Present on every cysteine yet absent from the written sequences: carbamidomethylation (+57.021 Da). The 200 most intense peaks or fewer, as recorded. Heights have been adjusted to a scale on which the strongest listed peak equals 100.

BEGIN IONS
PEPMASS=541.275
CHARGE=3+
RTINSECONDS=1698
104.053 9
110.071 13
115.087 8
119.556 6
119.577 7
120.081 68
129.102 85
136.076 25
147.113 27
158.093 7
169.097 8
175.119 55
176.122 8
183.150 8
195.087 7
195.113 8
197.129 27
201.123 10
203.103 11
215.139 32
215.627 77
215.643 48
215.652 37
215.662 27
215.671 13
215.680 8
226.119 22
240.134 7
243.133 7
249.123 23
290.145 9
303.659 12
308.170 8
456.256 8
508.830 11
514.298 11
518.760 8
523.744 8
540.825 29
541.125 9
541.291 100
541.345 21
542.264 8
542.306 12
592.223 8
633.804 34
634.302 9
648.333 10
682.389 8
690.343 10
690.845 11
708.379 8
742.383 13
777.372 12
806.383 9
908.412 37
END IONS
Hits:
* ELITEKMEETKDR | 0.99
PTMs: none; Chemical formula: C67H116N18O26S; Calculated mass: 1620.8029 Da; Share of listed intensity explained: 23%; Bond coverage: 8 of 12; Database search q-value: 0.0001; Source protein: Protein FAM210A (FAM210A, Q96ND0); Position in protein: 241-253; Precursor neutral mass: 1620.803 Da; Order taken from the database: E1-L2, T4-E5, E9-K11
Annotated peaks: 104.053 is imm(M), 158.093 is y1-17, 175.119 is y1, 176.122 is y1 M+1, 215.139 is a2, 243.133 is b2, 290.145 is y2, 518.760 is y8(2+), 633.804 is y10(2+), 634.302 is y10(2+) M+1, 648.333 is y5, 690.343 is y11(2+), 690.845 is y11(2+) M+1, 777.372 is y6, 908.412 is y7

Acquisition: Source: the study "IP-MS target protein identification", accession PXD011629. Cleaved with trypsin. Precursor fragmentation: HCD.